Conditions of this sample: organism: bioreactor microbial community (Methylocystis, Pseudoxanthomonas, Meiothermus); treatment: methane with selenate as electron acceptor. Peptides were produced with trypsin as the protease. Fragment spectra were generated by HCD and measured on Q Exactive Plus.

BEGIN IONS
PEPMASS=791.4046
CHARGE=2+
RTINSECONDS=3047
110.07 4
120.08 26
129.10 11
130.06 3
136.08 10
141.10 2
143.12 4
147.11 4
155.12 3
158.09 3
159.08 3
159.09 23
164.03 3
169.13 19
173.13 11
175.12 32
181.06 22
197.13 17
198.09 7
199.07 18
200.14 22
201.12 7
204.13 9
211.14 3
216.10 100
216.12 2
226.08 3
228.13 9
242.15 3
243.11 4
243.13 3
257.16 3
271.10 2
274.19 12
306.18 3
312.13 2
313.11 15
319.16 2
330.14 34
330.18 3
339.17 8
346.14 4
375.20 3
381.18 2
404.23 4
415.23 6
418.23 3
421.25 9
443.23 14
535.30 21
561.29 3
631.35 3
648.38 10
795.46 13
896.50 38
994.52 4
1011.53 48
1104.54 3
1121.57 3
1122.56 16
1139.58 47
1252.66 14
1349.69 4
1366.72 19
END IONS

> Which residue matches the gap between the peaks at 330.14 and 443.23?
That is a gap of 113.09, so it matches leucine or isoleucine (L/I) (residue mass 113.08).

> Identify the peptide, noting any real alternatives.
SQNLQDTFLNFVR
Confidence: almost certain, 99%
Not ruled out: none close

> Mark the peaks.
120.08,Imm-F
158.09,y1-NH3
175.12,y1
198.09,b2-H2O
199.07,b2-NH3
200.14,internal NL-CO
216.10,b2
228.13,internal NL
242.15,internal LQ
243.11,internal QN
257.16,y2-NH3
274.19,y2
312.13,b3-H2O
313.11,b3-NH3
330.14,b3
375.20,internal FLN
404.23,y3-NH3
415.23,a4
421.25,y3
443.23,b4
535.30,y4
561.29,y9-H2O++
631.35,y5-NH3
648.38,y5
795.46,y6
896.50,y7
1011.53,y8
1121.57,y9-H2O
1122.56,y9-NH3
1139.58,y9
1252.66,y10
1349.69,y11-NH3
1366.72,y11

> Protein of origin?
RNA-binding protein Hfq (hfq, A0A9W6GUX6, Methylocystis echinoides), residues 6 to 18 (not unique: other genes encoding it, 1).

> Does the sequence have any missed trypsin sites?
Missed sites: 0.

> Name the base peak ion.
The ion b2 gives the peak at m/z 216.10; it corresponds to the first 2 residues (SQ), charge 1+.

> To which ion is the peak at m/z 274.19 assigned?
m/z 274.19, ion y2, the last 2 residues (VR), charge 1+.